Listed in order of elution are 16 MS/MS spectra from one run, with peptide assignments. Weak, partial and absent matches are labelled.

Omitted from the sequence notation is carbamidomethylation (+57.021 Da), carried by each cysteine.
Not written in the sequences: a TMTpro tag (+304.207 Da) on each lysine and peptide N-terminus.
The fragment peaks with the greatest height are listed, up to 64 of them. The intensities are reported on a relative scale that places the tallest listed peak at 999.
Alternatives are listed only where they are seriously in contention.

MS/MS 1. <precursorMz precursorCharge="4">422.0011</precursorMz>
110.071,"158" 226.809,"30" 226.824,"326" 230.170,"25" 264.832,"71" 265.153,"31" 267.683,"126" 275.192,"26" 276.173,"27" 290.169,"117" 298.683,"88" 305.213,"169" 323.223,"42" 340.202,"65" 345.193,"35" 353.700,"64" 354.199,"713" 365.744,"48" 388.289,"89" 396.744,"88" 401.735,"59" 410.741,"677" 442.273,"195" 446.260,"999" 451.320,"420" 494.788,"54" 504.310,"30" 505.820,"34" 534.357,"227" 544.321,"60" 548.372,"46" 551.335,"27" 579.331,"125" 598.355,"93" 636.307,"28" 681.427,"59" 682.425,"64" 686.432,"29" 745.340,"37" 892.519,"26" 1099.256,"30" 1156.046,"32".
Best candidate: HHQLAPVM[+15.9949]K (99%)
PTMs: oxidation on M8
Formula: C63[13C]14H127N17[15N]4O18S
Calculated mass: 1683.9740 Da
Explained intensity: 73%
Protein: Universal stress protein (Bd3193, Q6MIG5)
Stretches of unproven order: none
Labelled peaks: 451.320 y1+, 598.355 y2+, 442.273 b1+, 579.331 b2+, 290.169 b2++, 354.199 b3++, 410.741 b4++, 446.260 b5++, 494.788 b6++, 544.321 b7++, 534.357 y2-CH4SO+, 345.193 b3-H2O++, 401.735 b4-H2O++, 551.335 a2+, 110.071 imm. H, 305.213 cleaved tag

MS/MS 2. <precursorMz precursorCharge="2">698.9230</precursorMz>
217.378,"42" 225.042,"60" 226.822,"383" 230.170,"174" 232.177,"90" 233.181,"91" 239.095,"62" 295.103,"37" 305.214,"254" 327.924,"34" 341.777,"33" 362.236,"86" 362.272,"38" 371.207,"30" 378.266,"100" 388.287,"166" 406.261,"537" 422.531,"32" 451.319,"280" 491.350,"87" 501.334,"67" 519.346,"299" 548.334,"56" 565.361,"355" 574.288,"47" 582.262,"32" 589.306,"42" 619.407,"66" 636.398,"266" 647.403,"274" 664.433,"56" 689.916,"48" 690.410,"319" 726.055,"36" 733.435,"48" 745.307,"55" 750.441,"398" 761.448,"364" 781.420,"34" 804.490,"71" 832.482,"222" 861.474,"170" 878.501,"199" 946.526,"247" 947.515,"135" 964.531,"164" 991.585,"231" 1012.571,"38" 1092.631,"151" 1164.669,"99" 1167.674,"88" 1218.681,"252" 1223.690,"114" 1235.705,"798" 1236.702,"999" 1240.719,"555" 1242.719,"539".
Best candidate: TIQNANK (99%)
PTMs: only the fixed ones
Formula: C48[13C]14H107N13[15N]4O18
Calculated mass: 1395.8331 Da
Explained intensity: 47%
Protein: Adenylate cyclase, putative (cyaB, Q6MRJ8)
Stretches of unproven order: none
Labelled peaks: 451.319 y1+, 565.361 y2+, 636.398 y3+, 750.441 y4+, 878.501 y5+, 991.585 y6+, 406.261 b1+, 519.346 b2+, 647.403 b3+, 761.448 b4+, 832.482 b5+, 946.526 b6+, 548.334 y2-NH3+, 861.474 y5-NH3+, 501.334 b2-H2O+, 378.266 a1+, 491.350 a2+, 619.407 a3+, 804.490 a5+, 689.916 p-H2O++, 690.410 p-NH3++, 305.214 cleaved tag

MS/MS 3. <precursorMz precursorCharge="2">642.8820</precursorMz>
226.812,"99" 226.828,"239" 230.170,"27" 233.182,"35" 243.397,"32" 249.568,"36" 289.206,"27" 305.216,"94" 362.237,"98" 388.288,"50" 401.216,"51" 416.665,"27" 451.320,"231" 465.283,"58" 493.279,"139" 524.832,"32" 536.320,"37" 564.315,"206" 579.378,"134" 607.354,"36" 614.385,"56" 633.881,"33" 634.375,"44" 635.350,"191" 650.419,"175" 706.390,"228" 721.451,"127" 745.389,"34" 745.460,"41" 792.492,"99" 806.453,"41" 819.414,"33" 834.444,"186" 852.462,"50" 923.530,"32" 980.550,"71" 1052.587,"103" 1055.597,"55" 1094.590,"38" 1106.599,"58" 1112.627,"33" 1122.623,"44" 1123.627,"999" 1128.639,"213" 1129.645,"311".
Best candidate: GMAAAQK (99%)
PTMs: only the fixed ones
Formula: C43[13C]14H99N11[15N]4O15S
Calculated mass: 1283.7517 Da
Explained intensity: 44%
Protein: cysteine desulfurase (spl1, Q6MNP8)
Stretches of unproven order: none
Labelled peaks: 451.320 y1+, 579.378 y2+, 650.419 y3+, 721.451 y4+, 792.492 y5+, 923.530 y6+, 362.237 b1+, 493.279 b2+, 564.315 b3+, 635.350 b4+, 706.390 b5+, 834.444 b6+, 465.283 a2+, 536.320 a3+, 607.354 a4+, 806.453 a6+, 633.881 p-H2O++, 634.375 p-NH3++, 305.216 cleaved tag

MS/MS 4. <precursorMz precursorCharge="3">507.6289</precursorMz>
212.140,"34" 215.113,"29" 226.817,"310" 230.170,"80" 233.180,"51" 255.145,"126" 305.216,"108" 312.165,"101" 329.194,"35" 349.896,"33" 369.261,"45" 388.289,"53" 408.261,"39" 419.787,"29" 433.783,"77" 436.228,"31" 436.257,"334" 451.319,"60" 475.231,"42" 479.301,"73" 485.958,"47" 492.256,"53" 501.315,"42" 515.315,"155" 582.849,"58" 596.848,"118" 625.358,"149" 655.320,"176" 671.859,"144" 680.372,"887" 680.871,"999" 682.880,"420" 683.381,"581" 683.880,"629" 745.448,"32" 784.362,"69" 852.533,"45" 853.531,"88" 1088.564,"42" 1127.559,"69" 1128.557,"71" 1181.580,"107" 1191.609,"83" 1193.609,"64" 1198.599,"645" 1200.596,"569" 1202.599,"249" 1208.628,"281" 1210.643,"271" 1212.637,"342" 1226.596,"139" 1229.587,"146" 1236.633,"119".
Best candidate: KEYYGPR (90%)
PTMs: only the fixed ones
Formula: C58[13C]14H111N13[15N]4O18
Calculated mass: 1519.8644 Da
Explained intensity: 13%
Protein: Rhs family protein (rhs, Q6MQX4)
Stretches of unproven order: P6-R7
Labelled peaks: 329.194 y3+, 492.256 y4+, 655.320 y5+, 784.362 y6+, 369.261 b1++, 433.783 b2++, 515.315 b3++, 596.848 b4++, 625.358 b5++, 255.145 y2-NH3+, 312.165 y3-NH3+, 475.231 y4-NH3+, 305.216 cleaved tag

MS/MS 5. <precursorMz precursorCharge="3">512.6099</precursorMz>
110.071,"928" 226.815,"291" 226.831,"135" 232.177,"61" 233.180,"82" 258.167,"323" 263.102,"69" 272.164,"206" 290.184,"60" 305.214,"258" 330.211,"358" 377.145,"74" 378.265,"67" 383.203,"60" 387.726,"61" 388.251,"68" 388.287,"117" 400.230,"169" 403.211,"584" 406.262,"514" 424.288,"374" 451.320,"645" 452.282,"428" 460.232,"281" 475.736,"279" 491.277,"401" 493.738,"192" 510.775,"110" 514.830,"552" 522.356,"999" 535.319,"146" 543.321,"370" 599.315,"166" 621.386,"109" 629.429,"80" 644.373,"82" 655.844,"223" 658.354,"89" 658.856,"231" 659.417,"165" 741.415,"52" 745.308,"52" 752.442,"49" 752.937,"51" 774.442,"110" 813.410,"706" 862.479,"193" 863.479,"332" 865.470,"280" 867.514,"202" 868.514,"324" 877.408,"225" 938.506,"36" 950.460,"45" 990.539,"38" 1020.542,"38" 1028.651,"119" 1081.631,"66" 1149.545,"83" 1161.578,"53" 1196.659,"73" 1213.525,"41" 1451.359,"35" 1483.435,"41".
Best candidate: FM[+15.9949]YDHAK (99%)
PTMs: oxidation on M2
Formula: C58[13C]14H108N12[15N]4O18S
Calculated mass: 1534.8099 Da
Explained intensity: 44%
Protein: Lipoprotein (Bd3070, Q6MIS8)
Stretches of unproven order: none
Labelled peaks: 451.320 y1+, 522.356 y2+, 659.417 y3+, 330.211 y3++, 774.442 y4+, 387.726 y4++, 452.282 b1+, 599.315 b2+, 877.408 b4+, 1020.542 y6-CH4SO+, 535.319 b2-CH4SO+, 813.410 b4-CH4SO+, 424.288 a1+, 491.277 p-CH4SO+++, 110.071 imm. H, 305.214 cleaved tag

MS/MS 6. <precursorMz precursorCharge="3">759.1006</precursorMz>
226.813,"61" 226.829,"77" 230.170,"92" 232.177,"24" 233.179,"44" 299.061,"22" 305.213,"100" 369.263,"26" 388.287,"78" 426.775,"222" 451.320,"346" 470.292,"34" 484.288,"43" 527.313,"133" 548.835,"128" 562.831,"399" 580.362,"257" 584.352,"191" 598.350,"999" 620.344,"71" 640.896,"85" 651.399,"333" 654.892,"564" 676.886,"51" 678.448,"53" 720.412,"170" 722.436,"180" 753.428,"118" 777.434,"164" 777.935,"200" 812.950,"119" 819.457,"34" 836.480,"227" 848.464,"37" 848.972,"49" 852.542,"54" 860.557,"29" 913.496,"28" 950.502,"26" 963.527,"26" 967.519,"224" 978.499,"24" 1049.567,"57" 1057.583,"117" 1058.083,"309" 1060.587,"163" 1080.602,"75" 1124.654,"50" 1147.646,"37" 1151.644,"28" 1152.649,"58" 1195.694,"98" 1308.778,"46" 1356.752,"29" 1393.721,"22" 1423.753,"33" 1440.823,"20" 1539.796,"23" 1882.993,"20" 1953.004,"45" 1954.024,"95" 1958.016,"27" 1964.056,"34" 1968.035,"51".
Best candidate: KDSNAAIMNAAEK (99%)
PTMs: only the fixed ones
Formula: C79[13C]21H170N20[15N]6O30S
Calculated mass: 2274.2824 Da
Explained intensity: 71%
Protein: ATP-dependent zinc metalloprotease FtsH 1 (ftsH1, Q6MLS7)
Stretches of unproven order: none
Labelled peaks: 451.320 y1+, 580.362 y2+, 651.399 y3+, 722.436 y4+, 836.480 y5+, 967.519 y6+, 1080.602 y7+, 1151.644 y8+, 1423.753 y11+, 369.263 b1++, 852.542 b2+, 426.775 b2++, 470.292 b3++, 527.313 b4++, 1124.654 b5+, 562.831 b5++, 1195.694 b6+, 598.350 b6++, 1308.778 b7+, 654.892 b7++, 720.412 b8++, 777.434 b9++, 812.950 b10++, 848.464 b11++, 819.457 y5-NH3+, 950.502 y6-NH3+, 753.428 p-NH3+++, 305.213 cleaved tag, 777.935 b9++ 13C, 848.972 b11++ 13C

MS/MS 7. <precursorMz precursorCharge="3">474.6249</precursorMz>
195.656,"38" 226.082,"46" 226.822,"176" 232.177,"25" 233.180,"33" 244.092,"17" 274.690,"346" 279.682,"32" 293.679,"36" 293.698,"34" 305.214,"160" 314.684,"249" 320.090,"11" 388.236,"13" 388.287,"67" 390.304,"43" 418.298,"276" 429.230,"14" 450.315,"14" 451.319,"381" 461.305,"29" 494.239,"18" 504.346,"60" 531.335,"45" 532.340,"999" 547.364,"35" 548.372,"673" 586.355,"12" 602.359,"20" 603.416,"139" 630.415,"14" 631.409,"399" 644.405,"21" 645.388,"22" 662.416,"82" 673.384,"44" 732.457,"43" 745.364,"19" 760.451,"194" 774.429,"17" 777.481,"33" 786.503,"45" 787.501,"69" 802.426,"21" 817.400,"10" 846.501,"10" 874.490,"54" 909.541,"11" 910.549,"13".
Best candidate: LNVENPK (98%)
PTMs: only the fixed ones
Formula: C51[13C]14H110N12[15N]4O18
Calculated mass: 1420.8535 Da
Explained intensity: 77%
Protein: Beta-galactosidase (lacZ, P00722)
Stretches of unproven order: none
Labelled peaks: 451.319 y1+, 548.372 y2+, 274.690 y2++, 662.416 y3+, 418.298 b1+, 532.340 b2+, 631.409 b3+, 760.451 b4+, 874.490 b5+, 644.405 y3-H2O+, 645.388 y3-NH3+, 774.429 y4-NH3+, 390.304 a1+, 504.346 a2+, 603.416 a3+, 732.457 a4+, 846.501 a5+, 226.082 internal-EN-H2O, 244.092 internal-EN, 305.214 cleaved tag

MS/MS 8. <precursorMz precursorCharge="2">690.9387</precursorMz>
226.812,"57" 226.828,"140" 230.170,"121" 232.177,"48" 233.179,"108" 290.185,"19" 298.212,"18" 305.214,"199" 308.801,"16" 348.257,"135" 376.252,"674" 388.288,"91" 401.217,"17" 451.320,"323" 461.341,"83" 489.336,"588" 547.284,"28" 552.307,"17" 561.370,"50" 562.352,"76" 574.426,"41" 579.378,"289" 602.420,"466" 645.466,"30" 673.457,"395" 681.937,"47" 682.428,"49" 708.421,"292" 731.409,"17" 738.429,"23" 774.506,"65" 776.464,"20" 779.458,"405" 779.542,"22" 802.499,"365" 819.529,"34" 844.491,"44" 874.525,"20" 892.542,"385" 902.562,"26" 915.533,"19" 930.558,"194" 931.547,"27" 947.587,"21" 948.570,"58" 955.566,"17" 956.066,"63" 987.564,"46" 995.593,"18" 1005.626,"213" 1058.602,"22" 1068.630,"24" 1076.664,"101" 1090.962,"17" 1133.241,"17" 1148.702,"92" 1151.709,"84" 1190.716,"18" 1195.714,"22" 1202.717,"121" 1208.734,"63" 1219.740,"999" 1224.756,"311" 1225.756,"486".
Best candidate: AILAEQK (65%); ALLAEQK (35%)
Labelled peaks for the leading candidate: 451.320 y1+, 579.378 y2+, 708.421 y3+, 779.458 y4+, 892.542 y5+, 1005.626 y6+, 376.252 b1+, 489.336 b2+, 602.420 b3+, 673.457 b4+, 802.499 b5+, 930.558 b6+, 561.370 y2-H2O+, 562.352 y2-NH3+, 874.525 y5-H2O+, 348.257 a1+, 461.341 a2+, 574.426 a3+, 645.466 a4+, 774.506 a5+, 902.562 a6+, 681.937 p-H2O++, 682.428 p-NH3++, 298.212 internal-ILA, 305.214 cleaved tag

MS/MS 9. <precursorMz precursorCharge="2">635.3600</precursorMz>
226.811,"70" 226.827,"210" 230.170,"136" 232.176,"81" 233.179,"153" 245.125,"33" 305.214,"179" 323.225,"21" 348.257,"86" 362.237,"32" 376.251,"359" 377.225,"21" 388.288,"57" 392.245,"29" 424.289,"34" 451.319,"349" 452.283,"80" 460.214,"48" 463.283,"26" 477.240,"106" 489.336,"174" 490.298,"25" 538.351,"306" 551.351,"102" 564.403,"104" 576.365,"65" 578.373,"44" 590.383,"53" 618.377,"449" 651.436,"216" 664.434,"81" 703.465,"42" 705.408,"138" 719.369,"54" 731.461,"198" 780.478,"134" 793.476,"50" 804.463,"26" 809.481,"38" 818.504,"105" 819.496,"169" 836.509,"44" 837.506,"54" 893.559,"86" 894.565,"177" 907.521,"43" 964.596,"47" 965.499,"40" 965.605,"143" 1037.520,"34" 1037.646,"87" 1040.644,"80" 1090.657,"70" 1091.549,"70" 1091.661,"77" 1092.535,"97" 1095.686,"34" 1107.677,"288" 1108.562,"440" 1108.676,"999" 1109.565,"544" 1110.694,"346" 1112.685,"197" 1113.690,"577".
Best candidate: FVLENTSR (90%)
PTMs: only the fixed ones
Formula: C50[13C]7H93N13[15N]2O17
Calculated mass: 1268.7049 Da
Explained intensity: 9%
Protein: Uncharacterized protein (Bd2430, Q6MKG3)
Stretches of unproven order: T6-R8
Labelled peaks: 477.240 y4+, 719.369 y6+, 452.283 b1+, 551.351 b2+, 664.434 b3+, 793.476 b4+, 907.521 b5+, 245.125 y2-NH3+, 460.214 y4-NH3+, 424.289 a1+, 305.214 cleaved tag

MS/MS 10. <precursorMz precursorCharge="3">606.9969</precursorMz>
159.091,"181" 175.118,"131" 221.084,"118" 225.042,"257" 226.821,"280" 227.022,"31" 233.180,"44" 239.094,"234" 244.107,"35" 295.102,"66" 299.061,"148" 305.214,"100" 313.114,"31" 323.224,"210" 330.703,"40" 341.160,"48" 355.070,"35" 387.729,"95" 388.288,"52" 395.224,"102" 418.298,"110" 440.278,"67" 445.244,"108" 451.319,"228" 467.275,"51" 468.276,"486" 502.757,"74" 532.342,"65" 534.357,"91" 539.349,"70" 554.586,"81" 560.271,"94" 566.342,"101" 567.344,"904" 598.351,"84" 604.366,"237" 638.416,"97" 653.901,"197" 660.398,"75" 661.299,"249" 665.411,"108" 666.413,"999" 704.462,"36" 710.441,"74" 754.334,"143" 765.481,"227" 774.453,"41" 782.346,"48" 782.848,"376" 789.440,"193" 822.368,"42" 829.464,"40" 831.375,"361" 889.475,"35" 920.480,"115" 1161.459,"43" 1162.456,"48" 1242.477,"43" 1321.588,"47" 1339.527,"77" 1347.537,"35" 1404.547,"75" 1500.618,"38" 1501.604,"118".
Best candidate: LNQEMMAVM[+15.9949]K (85%)
PTMs: oxidation on M9
Formula: C65[13C]14H137N15[15N]4O22S3
Calculated mass: 1817.9699 Da
Explained intensity: 12%
Protein: Membrane protein insertase YidC (yidC, Q6MGL3)
Stretches of unproven order: M6-V8
Labelled peaks: 451.319 y1+, 598.351 y2+, 418.298 b1+, 532.342 b2+, 660.398 b3+, 789.440 b4+, 920.480 b5+, 534.357 y2-CH4SO+, 704.462 y4-CH4SO+, 305.214 cleaved tag

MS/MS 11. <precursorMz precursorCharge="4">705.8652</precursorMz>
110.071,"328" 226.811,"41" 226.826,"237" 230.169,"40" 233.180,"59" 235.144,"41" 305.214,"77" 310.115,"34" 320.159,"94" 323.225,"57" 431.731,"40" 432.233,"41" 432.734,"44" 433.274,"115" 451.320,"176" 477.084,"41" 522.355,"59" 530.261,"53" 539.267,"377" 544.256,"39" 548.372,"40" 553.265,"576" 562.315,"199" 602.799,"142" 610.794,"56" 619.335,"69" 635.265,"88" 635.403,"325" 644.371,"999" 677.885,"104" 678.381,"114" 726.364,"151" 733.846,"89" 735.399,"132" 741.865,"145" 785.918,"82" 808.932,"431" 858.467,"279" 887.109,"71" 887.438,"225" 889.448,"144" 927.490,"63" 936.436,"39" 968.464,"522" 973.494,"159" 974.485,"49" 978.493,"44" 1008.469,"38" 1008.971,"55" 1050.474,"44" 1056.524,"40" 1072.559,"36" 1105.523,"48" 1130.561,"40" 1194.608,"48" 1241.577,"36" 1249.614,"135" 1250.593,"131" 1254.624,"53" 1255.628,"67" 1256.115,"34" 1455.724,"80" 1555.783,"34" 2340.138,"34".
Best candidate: QEFSGDHVFDYKDPASLTR (99%)
PTMs: only the fixed ones
Formula: C114[13C]14H192N28[15N]4O39
Calculated mass: 2819.4376 Da
Explained intensity: 53%
Protein: Small ribosomal subunit protein bS18 (rpsR, Q6MPB8)
Stretches of unproven order: F3-D6, Y11-D13, P14-R19
Labelled peaks: 644.371 y6+, 677.885 y9++, 735.399 y10++, 808.932 y11++, 858.467 y12++, 433.274 b1+, 562.315 b2+, 968.464 b6+, 1105.523 b7+, 553.265 b7++, 602.799 b8++, 733.846 b10++, 726.364 b13+++, 544.256 b7-H2O++, 310.115 internal-GDH, 110.071 imm. H, 305.214 cleaved tag, 678.381 y9++ 13C

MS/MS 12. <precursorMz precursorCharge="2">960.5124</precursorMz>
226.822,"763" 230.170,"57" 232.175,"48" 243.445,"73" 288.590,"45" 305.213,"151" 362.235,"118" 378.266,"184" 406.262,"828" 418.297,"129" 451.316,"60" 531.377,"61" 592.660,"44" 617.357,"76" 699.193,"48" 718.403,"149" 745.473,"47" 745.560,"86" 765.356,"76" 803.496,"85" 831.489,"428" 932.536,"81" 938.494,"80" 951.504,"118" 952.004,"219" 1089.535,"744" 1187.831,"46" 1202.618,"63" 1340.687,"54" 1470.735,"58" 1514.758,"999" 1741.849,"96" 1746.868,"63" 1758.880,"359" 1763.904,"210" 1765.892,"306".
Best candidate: TPNTLPQVSSLMGDR (90%)
PTMs: only the fixed ones
Formula: C75[13C]7H139N21[15N]2O27S
Calculated mass: 1919.0107 Da
Explained intensity: 58%
Protein: TolB protein (Bd0632, Q6MQ52)
Stretches of unproven order: P2-N3, P6-V8, S9-R15
Labelled peaks: 765.356 y7+, 1089.535 y10+, 1202.618 y11+, 1514.758 y14+, 406.262 b1+, 617.357 b3+, 718.403 b4+, 831.489 b5+, 378.266 a1+, 803.496 a5+, 951.504 p-H2O++, 952.004 p-NH3++, 305.213 cleaved tag

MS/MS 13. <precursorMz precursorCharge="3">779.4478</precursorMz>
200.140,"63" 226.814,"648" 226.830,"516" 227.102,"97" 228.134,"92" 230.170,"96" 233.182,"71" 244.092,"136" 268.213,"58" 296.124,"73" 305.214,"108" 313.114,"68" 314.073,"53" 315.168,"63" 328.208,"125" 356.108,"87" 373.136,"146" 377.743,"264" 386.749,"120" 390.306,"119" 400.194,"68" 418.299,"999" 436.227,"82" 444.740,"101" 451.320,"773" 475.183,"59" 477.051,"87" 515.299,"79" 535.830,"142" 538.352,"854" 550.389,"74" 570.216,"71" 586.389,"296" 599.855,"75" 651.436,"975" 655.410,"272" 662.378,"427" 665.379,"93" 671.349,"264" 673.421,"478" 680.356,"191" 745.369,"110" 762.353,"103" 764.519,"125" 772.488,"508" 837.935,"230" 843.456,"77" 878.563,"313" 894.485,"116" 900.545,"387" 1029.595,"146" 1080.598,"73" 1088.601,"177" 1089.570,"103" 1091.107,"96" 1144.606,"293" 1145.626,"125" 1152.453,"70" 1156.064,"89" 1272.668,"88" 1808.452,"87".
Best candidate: LPASVQEDQSVNILSK (99%)
PTMs: only the fixed ones
Formula: C90[13C]14H176N22[15N]4O33
Calculated mass: 2335.3244 Da
Explained intensity: 57%
Protein: EfeO-type cupredoxin-like domain-containing protein (Bd0792, Q6MPQ5)
Stretches of unproven order: P2-A3, S10-V11
Labelled peaks: 451.320 y1+, 538.352 y2+, 651.436 y3+, 764.519 y4+, 878.563 y5+, 418.299 b1+, 586.389 b3+, 673.421 b4+, 772.488 b5+, 900.545 b6+, 1029.595 b7+, 1144.606 b8+, 1272.668 b9+, 655.410 b4-H2O+, 390.306 a1+, 200.140 internal-VQ-CO, 228.134 internal-VQ, 244.092 internal-DQ, 315.168 internal-SVQ, 373.136 internal-QED, 305.214 cleaved tag

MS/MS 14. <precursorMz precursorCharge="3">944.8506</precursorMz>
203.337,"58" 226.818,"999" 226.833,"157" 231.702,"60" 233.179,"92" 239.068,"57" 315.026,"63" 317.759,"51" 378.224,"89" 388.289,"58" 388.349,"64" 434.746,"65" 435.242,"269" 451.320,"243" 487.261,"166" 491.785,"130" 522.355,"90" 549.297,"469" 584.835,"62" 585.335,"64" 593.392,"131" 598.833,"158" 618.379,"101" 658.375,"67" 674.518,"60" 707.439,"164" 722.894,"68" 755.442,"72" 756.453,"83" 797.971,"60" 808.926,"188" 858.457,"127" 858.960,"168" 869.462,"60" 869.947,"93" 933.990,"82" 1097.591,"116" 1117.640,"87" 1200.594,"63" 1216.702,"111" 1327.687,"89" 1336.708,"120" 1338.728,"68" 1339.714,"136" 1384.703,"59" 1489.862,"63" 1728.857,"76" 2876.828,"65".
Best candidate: TGKGEYAEGDVFLGLTVPQSR (90%)
PTMs: only the fixed ones
Formula: C114[13C]14H204N28[15N]4O39
Calculated mass: 2831.5315 Da
Explained intensity: 16%
Protein: DNA alkylation repair protein (Bd1631, Q6MMJ7)
Stretches of unproven order: T1-A7, G9-D10, F12-V17, P18-R21
Labelled peaks: 487.261 y4+, 1117.640 y10+, 1216.702 y11+, 658.375 b7++, 722.894 b8++, 808.926 b10++, 858.457 b11++, 858.960 b11++ 13C

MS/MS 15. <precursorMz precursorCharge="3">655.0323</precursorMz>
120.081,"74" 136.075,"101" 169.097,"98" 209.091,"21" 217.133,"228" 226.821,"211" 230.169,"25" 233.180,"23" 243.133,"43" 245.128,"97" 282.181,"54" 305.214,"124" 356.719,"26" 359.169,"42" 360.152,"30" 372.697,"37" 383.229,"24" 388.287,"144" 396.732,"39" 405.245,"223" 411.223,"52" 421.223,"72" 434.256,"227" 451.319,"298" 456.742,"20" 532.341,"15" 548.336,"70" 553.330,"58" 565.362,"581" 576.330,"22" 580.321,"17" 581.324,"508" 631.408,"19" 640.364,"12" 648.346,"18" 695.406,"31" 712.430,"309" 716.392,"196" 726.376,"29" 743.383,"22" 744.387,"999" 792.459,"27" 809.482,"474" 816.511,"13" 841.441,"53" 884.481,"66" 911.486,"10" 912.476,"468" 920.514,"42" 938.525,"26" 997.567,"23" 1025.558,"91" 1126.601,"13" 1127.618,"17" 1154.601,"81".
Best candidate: EFYPALEPFNK (99%)
PTMs: only the fixed ones
Formula: C82[13C]14H141N15[15N]4O24
Calculated mass: 1962.0748 Da
Explained intensity: 88%
Protein: Proline iminopeptidase (pip, Q6MHR0)
Stretches of unproven order: none
Labelled peaks: 451.319 y1+, 565.362 y2+, 712.430 y3+, 356.719 y3++, 809.482 y4+, 405.245 y4++, 938.525 y5+, 434.256 b1+, 581.324 b2+, 744.387 b3+, 841.441 b4+, 912.476 b5+, 1025.558 b6+, 1154.601 b7+, 548.336 y2-NH3+, 695.406 y3-NH3+, 792.459 y4-NH3+, 396.732 y4-NH3++, 920.514 y5-H2O+, 726.376 b3-H2O+, 553.330 a2+, 716.392 a3+, 884.481 a5+, 997.567 a6+, 1126.601 a7+, 169.097 internal-PA, 217.133 internal-PF-CO, 243.133 internal-LE, 245.128 internal-PF, 282.181 internal-PAL, 359.169 internal-PFN, 411.223 internal-PALE, 120.081 imm. F, 136.075 imm. Y, 305.214 cleaved tag

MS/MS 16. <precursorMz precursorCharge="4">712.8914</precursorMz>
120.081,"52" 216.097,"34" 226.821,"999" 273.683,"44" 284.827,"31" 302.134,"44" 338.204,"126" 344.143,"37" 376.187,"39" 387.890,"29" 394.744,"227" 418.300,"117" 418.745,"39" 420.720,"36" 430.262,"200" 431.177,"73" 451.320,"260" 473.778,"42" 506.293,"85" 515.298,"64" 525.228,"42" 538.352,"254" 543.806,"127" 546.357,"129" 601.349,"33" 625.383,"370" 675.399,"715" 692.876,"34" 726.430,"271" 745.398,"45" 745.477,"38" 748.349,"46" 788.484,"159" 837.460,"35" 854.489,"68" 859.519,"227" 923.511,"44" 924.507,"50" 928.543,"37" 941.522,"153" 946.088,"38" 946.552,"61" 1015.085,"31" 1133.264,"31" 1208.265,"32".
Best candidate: LQELASTGLSDVEFLSQTSSK (99%)
PTMs: only the fixed ones
Formula: C112[13C]14H208N26[15N]4O43
Calculated mass: 2847.5363 Da
Explained intensity: 58%
Protein: DNA repair protein RecN (recN, Q6MII4)
Stretches of unproven order: T7-L15
Labelled peaks: 451.320 y1+, 538.352 y2+, 625.383 y3+, 726.430 y4+, 854.489 y5+, 941.522 y6+, 418.300 b1+, 546.357 b2+, 675.399 b3+, 788.484 b4+, 859.519 b5+, 946.552 b6+, 837.460 y5-NH3+, 418.745 y5-H2O++, 923.511 y6-H2O+, 928.543 b6-H2O+, 216.097 internal-SQ, 302.134 internal-SDV, 344.143 internal-DVE, 376.187 internal-VEF, 431.177 internal-SDVE, 120.081 imm. F, 924.507 y6-H2O+ 13C

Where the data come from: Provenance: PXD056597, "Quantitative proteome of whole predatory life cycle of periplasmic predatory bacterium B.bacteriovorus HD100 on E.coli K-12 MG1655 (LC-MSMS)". The sample was prepared from Bdellovibrio bacteriovorus HD100. Recorded for this sample: strain: HD100 and K-12 MG1655; material: cell pellet; genotype: wild type; medium: Ca/HEPES buffer. The proteins were cleaved with trypsin. Recorded on Orbitrap Fusion Lumos.